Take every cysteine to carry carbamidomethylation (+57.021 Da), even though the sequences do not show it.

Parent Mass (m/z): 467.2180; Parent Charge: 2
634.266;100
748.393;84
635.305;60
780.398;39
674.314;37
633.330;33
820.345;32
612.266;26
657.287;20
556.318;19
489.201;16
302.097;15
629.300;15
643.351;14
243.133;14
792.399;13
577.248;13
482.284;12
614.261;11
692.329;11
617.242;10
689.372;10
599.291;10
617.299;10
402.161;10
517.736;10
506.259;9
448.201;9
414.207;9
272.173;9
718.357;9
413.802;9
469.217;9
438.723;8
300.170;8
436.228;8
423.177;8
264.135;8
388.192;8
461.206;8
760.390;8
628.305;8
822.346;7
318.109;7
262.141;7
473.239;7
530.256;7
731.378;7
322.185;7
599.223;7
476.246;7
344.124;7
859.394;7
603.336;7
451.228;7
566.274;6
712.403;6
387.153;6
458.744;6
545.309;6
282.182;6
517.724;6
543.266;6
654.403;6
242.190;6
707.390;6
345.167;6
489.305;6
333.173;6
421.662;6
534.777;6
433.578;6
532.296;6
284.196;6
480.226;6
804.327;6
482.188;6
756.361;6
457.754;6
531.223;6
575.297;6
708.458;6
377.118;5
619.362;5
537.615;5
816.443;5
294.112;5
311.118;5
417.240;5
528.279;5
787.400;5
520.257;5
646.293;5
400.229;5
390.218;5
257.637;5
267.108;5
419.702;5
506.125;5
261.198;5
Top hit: LWGEDADK
Assignment confidence: 99%
Other contenders: none
Calculated mass: 932.4240 Da | Precursor error: -2.7 ppm | Cleavages seen: 6 of 7 | From protein: Replication protein A 70 kDa DNA-binding subunit (RPA1, P27694) | Residues: 360-367 | Organism: Homo sapiens | Measured neutral mass: 932.421 Da | Cleavage: one end was not made by the enzyme | Residues whose order the peaks leave open: D7-K8
Marked peaks:
y2	262.141
a2	272.173
b2	300.170
y3	333.173
y7-NH3^2	402.161
y4	448.201
y5	577.248
y6-NH3	617.242
y6	634.266
y7	820.345

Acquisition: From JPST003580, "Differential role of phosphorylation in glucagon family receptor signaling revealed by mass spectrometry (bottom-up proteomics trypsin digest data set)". Species: Homo sapiens. Conditions of this sample: strain: FreeStyle 293-F; material: cells; treatment: glucagon (1-29); dose: 1 µM; time: 10 min. Proteins were digested with trypsin.